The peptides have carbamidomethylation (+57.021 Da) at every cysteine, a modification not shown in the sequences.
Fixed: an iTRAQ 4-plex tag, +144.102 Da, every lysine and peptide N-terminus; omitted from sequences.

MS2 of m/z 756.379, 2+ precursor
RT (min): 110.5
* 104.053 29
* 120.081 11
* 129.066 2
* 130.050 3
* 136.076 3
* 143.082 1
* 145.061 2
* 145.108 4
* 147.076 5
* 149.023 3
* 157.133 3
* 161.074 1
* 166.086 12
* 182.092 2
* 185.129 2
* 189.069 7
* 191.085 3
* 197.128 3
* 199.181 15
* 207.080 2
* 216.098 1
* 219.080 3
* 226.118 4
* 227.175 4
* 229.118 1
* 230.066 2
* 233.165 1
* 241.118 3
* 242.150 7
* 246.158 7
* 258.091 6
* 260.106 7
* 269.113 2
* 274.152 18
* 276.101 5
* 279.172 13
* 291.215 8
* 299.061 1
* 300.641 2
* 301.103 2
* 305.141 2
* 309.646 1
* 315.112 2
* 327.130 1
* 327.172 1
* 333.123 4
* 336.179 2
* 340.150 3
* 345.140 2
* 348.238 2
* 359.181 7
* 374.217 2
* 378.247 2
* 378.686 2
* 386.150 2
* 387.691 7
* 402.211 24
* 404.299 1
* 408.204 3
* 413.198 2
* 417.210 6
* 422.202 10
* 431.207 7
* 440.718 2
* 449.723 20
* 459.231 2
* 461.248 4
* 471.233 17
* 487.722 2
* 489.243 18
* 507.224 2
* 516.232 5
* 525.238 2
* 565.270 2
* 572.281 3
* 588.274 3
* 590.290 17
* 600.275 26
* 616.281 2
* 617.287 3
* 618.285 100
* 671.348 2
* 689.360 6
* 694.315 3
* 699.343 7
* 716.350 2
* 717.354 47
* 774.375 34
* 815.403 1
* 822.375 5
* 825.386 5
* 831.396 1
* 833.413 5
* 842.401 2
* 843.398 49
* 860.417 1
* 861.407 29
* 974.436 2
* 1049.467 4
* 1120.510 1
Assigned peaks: y1 at 166.09, y2 at 279.17, b1 at 274.15, b2 at 402.21, b3 at 489.24, b4 at 618.29, b5 at 717.35, b6 at 774.38, b7 at 861.41, b9 at 1049.47, b10 at 1120.51, b3-H2O at 471.23, b4-H2O at 600.28, b5-H2O at 699.34, b7-H2O at 843.40, b8-H2O at 974.44, a1 at 246.16, a2 at 374.22, a3 at 461.25, a4 at 590.29, a5 at 689.36, a7 at 833.41, internal-GA at 129.07, internal-GS at 145.06, internal-AL-CO at 157.13, internal-MG-CO at 161.07, internal-AL at 185.13, internal-MG at 189.07, internal-SM-CO at 191.09, internal-LL-CO at 199.18, internal-QS at 216.10, internal-SM at 219.08, internal-LL at 227.18, internal-EV at 229.12, internal-GAL at 242.15, internal-GSM-H2O at 258.09, internal-MGA at 260.11, internal-GSM at 276.10, internal-QSE-H2O at 327.13, internal-GSMG at 333.12, internal-QSE at 345.14, Imm-M at 104.05, Imm-F at 120.08
Best candidate: EQSEVGSMGALLF
How sure: secure, 99%
Monoisotopic mass: 1510.7459 Da | Matched intensity: 76% | Bonds covered: 11 of 12 | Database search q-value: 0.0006 | From protein: Protein transport protein Sec61 subunit alpha isoform 1 (SEC61A1, P61619) | Protein positions: 464-476 | Taxon: Homo sapiens | Order not fixed by the main ion series: M8-G9

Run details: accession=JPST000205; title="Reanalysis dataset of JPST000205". Sample from Homo sapiens. Conditions of this sample: strain: HCT116; material: cells; health: colorectal cancer; itraq mix: metastatic clone (116, 117) vs non-metastatic parent clone (114, 115). Protein cleavage by trypsin. Instrument: LTQ Orbitrap Velos.